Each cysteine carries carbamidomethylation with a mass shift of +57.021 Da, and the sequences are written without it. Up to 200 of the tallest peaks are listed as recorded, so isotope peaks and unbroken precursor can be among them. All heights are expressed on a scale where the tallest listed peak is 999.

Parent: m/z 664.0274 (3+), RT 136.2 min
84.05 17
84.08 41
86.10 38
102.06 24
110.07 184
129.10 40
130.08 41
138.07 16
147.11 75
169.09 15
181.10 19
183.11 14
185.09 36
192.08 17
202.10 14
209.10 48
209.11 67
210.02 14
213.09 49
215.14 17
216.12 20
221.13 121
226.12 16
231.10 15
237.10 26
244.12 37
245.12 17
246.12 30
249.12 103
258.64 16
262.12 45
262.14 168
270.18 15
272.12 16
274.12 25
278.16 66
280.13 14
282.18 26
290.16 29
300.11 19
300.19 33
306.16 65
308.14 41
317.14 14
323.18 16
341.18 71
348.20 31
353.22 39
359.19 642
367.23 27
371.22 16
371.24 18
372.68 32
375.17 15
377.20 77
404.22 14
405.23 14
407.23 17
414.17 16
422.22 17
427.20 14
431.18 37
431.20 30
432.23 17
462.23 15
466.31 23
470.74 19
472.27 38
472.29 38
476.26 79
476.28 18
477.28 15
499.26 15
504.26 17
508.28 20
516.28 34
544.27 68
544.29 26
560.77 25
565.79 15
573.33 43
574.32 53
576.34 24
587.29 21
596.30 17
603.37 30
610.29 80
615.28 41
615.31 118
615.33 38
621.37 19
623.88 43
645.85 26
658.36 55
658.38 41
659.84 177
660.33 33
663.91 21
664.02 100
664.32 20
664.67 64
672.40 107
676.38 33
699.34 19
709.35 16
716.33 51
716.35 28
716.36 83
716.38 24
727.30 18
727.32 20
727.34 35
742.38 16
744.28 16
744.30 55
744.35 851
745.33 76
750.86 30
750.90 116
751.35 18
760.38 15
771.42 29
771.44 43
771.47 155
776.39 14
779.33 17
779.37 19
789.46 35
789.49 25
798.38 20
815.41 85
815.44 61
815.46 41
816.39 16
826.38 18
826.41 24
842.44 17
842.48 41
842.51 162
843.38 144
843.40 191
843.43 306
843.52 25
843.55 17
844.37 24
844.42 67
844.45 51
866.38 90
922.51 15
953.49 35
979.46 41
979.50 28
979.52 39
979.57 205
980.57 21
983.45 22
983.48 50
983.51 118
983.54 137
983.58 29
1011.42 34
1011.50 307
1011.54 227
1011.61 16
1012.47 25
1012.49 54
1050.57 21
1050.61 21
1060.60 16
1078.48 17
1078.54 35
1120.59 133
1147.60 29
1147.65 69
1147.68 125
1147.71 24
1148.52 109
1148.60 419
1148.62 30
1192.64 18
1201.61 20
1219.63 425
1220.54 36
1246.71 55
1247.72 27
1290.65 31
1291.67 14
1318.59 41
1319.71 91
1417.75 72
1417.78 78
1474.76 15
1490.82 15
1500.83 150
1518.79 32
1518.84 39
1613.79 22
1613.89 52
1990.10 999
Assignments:
imm(E-H2O): 84.05
imm(K-NH3): 84.08
imm(L/I): 86.10
imm(E): 102.06
imm(H): 110.07
y1-H2O: 129.10
y1-NH3: 130.08
y1: 147.11
int(PD-CO): 185.09
int(AH): 209.11
int(PD): 213.09
int(TL): 215.14
y2-H2O: 244.12
y2-NH3: 245.12
y2: 262.14
int(AVV): 270.18
y5-H2O^2: 278.16
int(VVT-H2O): 282.18
b2-NH3: 300.11
int(VVT): 300.19
int(PAH): 306.16
b2: 317.14
y3-H2O: 341.18
y3: 359.19
b6^2: 372.68
int(PAHA): 377.20
int(VPAH): 405.23
b3-NH3: 414.17
b7^2: 422.22
b3: 431.18
b8-NH3^2: 462.23
b8^2: 470.74
y4: 472.29
a4: 516.28
b4: 544.27
b10-H2O^2: 565.79
y5: 573.33
y11^2: 574.32
b11^2: 610.29
b5: 615.31
y12-NH3^2: 615.33
y12^2: 623.88
p-NH3^3: 658.36
b12^2: 659.84
y6: 672.40
a6: 716.36
b6-NH3: 727.34
b6: 744.35
b14-H2O^2: 750.90
y15-H2O^2: 771.44
y7: 771.47
b7-NH3: 826.41
y8: 842.51
b7: 843.40
b17^2: 922.51
y9: 979.57
y9 M+1: 980.57
a9: 983.51
b9: 1011.50
y10: 1050.61
a10: 1120.59
y11: 1147.65
b10: 1148.60
b11-H2O: 1201.61
b11: 1219.63
y12: 1246.71
y12 M+1: 1247.72
b13: 1417.75
a14: 1490.82
b14-H2O: 1500.83
b14: 1518.79
b15-H2O: 1613.89
Putative peptide: RCNLAEVPAHAVVTLPDK [high]
PTMs: only the fixed ones | Error: +6.9 ppm | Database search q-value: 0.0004 | Neutral mass: 1989.060 Da

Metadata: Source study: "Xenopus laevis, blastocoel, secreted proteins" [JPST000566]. The sample was taken from Xenopus laevis. The protein sample was treated with trypsin for digestion.